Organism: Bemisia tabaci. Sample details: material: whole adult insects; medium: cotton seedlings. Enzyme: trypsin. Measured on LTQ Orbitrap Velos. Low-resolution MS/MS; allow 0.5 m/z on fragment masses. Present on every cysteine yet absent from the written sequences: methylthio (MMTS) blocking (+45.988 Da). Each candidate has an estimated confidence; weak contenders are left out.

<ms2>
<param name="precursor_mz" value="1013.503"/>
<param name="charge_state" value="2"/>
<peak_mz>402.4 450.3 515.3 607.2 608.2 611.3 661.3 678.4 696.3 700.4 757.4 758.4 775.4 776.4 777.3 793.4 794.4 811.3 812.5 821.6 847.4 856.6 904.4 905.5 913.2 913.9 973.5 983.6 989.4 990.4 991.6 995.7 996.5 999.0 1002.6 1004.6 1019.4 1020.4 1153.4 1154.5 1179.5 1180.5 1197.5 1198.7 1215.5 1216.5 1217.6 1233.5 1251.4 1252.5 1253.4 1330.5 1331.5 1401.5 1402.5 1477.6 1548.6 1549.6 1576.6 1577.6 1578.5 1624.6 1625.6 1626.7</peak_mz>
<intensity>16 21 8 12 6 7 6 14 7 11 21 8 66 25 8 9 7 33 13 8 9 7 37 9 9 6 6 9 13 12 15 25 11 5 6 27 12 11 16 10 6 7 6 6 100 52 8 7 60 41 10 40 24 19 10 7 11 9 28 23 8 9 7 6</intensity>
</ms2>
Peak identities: 402.4 y3 +VQR | 515.3 y4 +I | 700.4 y6 +NA | 847.4 y7 +F | 904.4 y8 +G | 1019.4 y9 +N[+0.9840] | 1215.5 y11 +PV | 1330.5 y12 +D | 1401.5 y13 +A | 1548.6 y14 +F | 775.4 y14²⁺ | 856.6 y15²⁺ +Y | 913.2 y16²⁺ +N | 696.3 b6 | 811.3 b7 +D | 1179.5 b11 | 1624.6 b15 | 1002.6 y9-NH3 | 607.2 b5-H2O | 678.4 b6-H2O | 793.4 b7-H2O | 989.4 b9-H2O | 450.3 a4 | 1004.6 precursor-H2O²⁺ | 812.5 b7 iso1 | 905.5 y8 iso1 | 1216.5 y11 iso1 | 1331.5 y12 iso1 | 1402.5 y13 iso1 | 1549.6 y14 iso1 | 1625.6 b15 iso1
Ranking:
1. TVNYFADPVN[+0.9840]GFNAIVQR (0.98)
Modifications: deamidation on N10
Formula: C92H136N24O28
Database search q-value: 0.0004
Source protein: Uncharacterized protein (BEMITA_LOCUS4231, A0A9P0CBQ4)
Position in protein: 142-159
Species: Bemisia tabaci
Observed mass: 2024.991 Da